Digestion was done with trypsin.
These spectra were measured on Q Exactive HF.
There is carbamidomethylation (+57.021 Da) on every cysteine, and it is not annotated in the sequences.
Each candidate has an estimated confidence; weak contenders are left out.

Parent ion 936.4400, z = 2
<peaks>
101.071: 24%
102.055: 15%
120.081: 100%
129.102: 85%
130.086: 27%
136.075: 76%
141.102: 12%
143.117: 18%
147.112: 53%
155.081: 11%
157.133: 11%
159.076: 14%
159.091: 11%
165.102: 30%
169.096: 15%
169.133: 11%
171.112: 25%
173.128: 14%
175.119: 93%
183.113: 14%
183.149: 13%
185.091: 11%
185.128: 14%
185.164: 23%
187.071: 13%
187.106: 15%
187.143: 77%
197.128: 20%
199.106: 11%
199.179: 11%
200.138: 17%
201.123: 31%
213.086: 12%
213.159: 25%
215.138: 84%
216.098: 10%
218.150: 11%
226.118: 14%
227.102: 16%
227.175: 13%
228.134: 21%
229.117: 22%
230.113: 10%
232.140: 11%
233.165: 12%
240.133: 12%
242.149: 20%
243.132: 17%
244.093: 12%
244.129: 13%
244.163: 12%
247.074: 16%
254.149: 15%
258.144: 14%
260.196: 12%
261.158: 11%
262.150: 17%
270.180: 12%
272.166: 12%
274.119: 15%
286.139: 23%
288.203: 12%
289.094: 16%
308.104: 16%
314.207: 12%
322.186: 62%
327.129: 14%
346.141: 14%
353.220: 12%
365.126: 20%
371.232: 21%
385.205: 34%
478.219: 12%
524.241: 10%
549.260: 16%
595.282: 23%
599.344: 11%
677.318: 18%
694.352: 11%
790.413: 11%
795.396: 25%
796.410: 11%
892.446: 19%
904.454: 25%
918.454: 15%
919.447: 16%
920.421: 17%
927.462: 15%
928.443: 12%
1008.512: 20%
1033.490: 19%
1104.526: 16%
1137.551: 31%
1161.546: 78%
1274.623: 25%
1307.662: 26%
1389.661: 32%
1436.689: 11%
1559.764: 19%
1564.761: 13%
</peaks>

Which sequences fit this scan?
FCGAEGIENVTVASDFR, 0.99

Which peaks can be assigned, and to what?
{"immonium E": 102.055, "immonium F": 120.081, "y1": 175.119, "internal VAS-H2O": 240.133, "internal VAS": 258.144, "internal CGA": 289.094, "b2": 308.104, "y2": 322.186, "b3": 365.126, "y4": 524.241, "y5": 595.282, "y6-NH3": 677.318, "y6": 694.352, "y7": 795.396, "y9": 1008.512, "y10": 1137.551, "y12": 1307.662, "y13": 1436.689, "y15": 1564.761}

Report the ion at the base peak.
The signal at m/z 120.081 corresponds to immonium F, namely the immonium ion of phenylalanine.